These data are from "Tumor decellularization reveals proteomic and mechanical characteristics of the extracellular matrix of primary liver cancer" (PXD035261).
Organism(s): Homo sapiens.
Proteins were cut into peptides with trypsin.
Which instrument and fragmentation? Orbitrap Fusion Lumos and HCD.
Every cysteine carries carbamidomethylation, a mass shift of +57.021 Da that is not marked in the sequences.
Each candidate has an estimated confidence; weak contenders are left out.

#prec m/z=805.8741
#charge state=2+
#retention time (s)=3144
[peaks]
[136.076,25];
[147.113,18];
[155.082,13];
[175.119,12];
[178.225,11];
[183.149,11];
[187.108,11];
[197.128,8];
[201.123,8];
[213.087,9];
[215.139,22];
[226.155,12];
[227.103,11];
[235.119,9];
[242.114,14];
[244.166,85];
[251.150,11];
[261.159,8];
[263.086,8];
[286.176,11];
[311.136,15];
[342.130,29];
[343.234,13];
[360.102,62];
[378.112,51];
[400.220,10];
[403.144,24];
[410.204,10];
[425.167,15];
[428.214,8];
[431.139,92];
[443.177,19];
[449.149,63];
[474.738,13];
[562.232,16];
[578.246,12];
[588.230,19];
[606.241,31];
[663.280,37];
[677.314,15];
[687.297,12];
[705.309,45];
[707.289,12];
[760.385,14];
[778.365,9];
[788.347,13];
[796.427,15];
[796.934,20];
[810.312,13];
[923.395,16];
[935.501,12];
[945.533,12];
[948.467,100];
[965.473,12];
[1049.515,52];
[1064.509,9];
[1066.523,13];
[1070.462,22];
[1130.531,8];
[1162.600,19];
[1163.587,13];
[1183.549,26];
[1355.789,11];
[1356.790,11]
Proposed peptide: PGSSVLFLCDMQEK [0.85]
Precursor mass error: -8.9 ppm | Explained intensity: 12% | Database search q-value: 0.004 | Taxon: Homo sapiens | Observed mass: 1609.734 Da | Cleavage: one end was not made by the enzyme
Annotated peaks: y9 = 1183.549, y8 = 1070.462, y1 = 147.113, y7 = 923.395, b4-H2O = 311.136, b3 = 242.114, b2 = 155.082, y6 = 810.312, b5-H2O = 410.204, a5 = 400.220, b5 = 428.214